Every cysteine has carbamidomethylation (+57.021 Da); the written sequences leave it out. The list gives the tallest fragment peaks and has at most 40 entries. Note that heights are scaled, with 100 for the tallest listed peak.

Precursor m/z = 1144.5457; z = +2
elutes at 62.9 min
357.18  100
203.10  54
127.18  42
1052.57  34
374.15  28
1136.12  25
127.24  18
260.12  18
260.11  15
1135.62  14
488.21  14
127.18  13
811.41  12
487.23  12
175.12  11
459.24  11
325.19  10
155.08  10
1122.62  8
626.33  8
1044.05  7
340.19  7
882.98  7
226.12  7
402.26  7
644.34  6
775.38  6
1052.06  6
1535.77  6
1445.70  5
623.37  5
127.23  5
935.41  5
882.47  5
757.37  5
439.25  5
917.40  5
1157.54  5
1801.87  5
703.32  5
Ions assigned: 155.08 is internal PG; 203.10 is y2; 226.12 is internal PQ; 260.11 is b2; 260.12 is y3; 325.19 is internal NIP; 357.18 is y4; 374.15 is b3; 459.24 is a4; 487.23 is b4; 488.21 is y5; 644.34 is internal PFQK(ac)T; 775.38 is internal PFQK(ac)TM; 811.41 is b7; 1157.54 is b10
Best match: VCNIPQVSVCPFQK(ac)TMPGPS, probability 0.40 / anything else, probability 0.60

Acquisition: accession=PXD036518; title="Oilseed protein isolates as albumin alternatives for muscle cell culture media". Experimental condition: organism: Brassica napus; material: rapeseed protein isolate; extract: alkaline extraction, acid precipitation, soluble at pH 7.2, ultrafiltration 3 kDa. Enzyme: trypsin. The peptide ions were fragmented by HCD; the mass spectrometer was Orbitrap Exploris 480.